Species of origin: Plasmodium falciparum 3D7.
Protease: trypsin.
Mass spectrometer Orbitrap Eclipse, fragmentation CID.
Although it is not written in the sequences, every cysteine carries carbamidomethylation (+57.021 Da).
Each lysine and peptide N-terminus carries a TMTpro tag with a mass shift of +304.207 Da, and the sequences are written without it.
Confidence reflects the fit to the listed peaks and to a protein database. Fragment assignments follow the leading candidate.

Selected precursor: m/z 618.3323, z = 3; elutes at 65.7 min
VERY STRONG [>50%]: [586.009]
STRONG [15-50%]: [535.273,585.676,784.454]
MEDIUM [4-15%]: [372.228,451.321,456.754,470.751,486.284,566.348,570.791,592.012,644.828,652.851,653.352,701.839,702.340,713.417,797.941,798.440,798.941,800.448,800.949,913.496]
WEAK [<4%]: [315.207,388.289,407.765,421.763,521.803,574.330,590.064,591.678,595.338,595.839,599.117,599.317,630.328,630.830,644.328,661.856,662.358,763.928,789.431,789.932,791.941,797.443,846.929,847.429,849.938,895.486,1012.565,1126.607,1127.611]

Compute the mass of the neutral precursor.
Evaluating 3 × (m/z − 1.00728) gives 1851.975 Da.

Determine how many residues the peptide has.
10 residues.

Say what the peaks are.
| m/z | ion |
|---|---|
| 451.321 | y1 +K |
| 566.348 | y2 +D |
| 713.417 | y3 +F |
| 784.454 | y4 +A |
| 913.496 | y5 +E |
| 1012.565 | y6 +V |
| 1126.607 | y7 +N |
| 470.751 | b5++ |
| 535.273 | b6++ +E |
| 570.791 | b7++ +A |
| 644.328 | b8++ +F |
| 701.839 | b9++ +D |
| 895.486 | y5-H2O |
| 315.207 | b3-H3PO4++ |
| 372.228 | b4-H3PO4++ |
| 421.763 | b5-H3PO4++ |
| 486.284 | b6-H3PO4++ |
| 521.803 | b7-H3PO4++ |
| 595.338 | b8-H3PO4++ |
| 652.851 | b9-H3PO4++ |
| 585.676 | parent-H3PO4+++ |
| 595.839 | b8-H3PO4++ 13C |
| 644.828 | b8++ 13C |
| 653.352 | b9-H3PO4++ 13C |
| 702.340 | b9++ 13C |
| 1127.611 | y7 13C |

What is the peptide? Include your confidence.
1. RVS[Phospho]NVEAFDK 0.99

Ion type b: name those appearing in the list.
b5, b6, b7, b8 and b9.

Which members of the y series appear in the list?
y1, y2, y3, y4, y5, y6 and y7.

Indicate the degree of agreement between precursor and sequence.
That is an error of +0.5 ppm, since the calculated m/z is 618.3320.